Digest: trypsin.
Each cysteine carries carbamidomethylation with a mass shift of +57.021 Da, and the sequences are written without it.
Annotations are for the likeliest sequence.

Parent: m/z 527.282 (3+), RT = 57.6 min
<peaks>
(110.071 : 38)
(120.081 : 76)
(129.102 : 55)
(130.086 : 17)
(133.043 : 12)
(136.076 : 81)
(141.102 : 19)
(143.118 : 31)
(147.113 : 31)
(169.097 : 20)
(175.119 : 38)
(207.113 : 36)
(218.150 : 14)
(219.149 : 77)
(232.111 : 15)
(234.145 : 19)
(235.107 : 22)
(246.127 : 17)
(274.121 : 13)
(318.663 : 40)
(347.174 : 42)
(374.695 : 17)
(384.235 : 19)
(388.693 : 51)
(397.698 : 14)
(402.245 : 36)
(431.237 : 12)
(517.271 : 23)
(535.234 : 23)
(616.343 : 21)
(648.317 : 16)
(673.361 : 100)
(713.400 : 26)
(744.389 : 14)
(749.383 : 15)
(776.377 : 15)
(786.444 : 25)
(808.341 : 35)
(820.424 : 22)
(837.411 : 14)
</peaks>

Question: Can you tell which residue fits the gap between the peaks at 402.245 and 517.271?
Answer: The interval measures 115.026 and matches aspartate (D), residue mass 115.027.

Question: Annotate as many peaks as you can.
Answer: imm. H at 110.071; y1 at 175.119; b5(2+) at 318.663; b6(2+) at 347.174; b3 at 384.235; b7-H2O(2+) at 388.693; b7(2+) at 397.698; y3 at 402.245; y4 at 517.271; y5 at 616.343; y6 at 673.361; b7-H2O at 776.377; y7 at 786.444

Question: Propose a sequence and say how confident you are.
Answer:
* RINHDGTIGVDLNR - very high, 99%

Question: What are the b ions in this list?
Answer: b3, b5, b6 and b7.

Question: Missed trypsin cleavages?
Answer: Count: 1. Location: after R1.

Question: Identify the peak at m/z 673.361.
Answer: m/z 673.361 is labelled y6, which refers to the last 6 residues (GVDLNR), charge 1+.

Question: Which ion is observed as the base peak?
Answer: The m/z 673.361 peak is y6, meaning the last 6 residues (GVDLNR), charge 1+.